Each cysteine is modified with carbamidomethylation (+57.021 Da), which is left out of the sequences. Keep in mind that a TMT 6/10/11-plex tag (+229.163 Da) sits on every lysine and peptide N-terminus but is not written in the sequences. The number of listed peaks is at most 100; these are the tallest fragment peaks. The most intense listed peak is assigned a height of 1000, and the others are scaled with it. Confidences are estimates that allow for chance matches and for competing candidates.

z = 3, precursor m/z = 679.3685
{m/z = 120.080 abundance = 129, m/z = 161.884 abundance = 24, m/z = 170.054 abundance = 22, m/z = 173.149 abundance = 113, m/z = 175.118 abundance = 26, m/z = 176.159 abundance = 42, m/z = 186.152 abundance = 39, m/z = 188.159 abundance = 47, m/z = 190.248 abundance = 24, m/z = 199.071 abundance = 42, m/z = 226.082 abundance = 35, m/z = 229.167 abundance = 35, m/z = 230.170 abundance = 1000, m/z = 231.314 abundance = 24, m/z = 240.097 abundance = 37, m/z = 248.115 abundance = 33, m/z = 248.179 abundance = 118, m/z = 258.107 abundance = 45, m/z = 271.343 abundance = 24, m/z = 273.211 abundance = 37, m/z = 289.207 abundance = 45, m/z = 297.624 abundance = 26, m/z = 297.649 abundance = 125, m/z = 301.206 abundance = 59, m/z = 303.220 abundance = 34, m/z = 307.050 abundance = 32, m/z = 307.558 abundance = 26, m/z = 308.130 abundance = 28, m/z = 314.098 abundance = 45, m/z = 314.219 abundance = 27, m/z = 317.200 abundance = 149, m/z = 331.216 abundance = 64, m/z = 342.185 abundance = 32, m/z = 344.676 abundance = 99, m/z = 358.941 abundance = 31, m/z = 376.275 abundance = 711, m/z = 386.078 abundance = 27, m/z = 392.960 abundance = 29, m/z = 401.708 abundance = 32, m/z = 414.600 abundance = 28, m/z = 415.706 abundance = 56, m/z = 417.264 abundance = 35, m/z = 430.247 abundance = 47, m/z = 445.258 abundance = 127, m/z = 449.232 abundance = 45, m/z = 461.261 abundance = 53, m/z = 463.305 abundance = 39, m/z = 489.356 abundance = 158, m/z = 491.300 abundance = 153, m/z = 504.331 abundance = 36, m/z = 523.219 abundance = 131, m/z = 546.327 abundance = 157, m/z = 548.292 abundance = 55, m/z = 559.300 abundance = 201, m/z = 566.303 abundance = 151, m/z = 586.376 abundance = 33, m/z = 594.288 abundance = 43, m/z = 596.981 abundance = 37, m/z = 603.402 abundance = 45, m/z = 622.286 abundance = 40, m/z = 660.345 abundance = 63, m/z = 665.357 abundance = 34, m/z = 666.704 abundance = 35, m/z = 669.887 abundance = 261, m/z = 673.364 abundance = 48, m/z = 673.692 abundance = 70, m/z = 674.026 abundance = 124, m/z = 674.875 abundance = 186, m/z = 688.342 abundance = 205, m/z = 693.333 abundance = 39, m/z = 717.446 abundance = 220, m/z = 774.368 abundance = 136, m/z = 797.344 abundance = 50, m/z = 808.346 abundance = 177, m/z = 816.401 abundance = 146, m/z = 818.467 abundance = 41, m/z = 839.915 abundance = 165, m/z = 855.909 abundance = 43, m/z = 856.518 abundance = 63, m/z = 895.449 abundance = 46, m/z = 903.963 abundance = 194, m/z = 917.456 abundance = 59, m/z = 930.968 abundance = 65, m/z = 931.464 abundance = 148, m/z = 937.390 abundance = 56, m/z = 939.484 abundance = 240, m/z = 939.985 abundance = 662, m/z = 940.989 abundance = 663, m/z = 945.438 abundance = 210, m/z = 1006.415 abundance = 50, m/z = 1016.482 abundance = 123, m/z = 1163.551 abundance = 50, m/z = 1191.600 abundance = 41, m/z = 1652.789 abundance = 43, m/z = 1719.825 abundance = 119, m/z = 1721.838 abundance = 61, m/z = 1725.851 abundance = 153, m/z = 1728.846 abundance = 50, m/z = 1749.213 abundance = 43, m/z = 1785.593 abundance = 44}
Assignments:
- 376.275: y1 +K
- 489.356: y2 +L
- 603.402: y3 +N
- 717.446: y4 +N
- 546.327: y7++ +AFR
- 674.875: y9++ +QE
- 317.200: b1 +S
- 445.258: b2 +Q
- 559.300: b3 +N
- 688.342: b4 +E
- 816.401: b5 +Q
- 945.438: b6 +E
- 1016.482: b7 +A
- 1163.551: b8 +F
- 774.368: b11++ +RNN
- 586.376: y3-NH3
- 856.518: y5-NH3
- 289.207: a1
- 417.264: a2
- 660.345: a4
- 673.364: p-H2O+++
- 673.692: p-NH3+++
- 120.080: Imm-F
- 230.170: intact tag
- 674.026: p-NH3+++ isotope
Candidate: SQNEQEAFRNNLK (confidence 0.99)
Modified residues: only the fixed ones
Chemical formula: C81[13C]8H144N24[15N]2O28
Precursor error: -0.8 ppm
Source protein: Homer protein homolog 1 (HOMER1, Q86YM7)
Position in protein: 315-327
Order not shown by the fragments: none

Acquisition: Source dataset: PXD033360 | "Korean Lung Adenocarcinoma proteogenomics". Taxon: Homo sapiens. Conditions of this sample: material: lung tissue; clinical group: never-smoker lung adenocarcinoma without EGFR or ALK alteration; extract: tryptic peptides, high-pH reversed-phase fraction, global proteome; fraction: 11. The digest was prepared with trypsin. MS instrument: Q Exactive | fragmentation: HCD.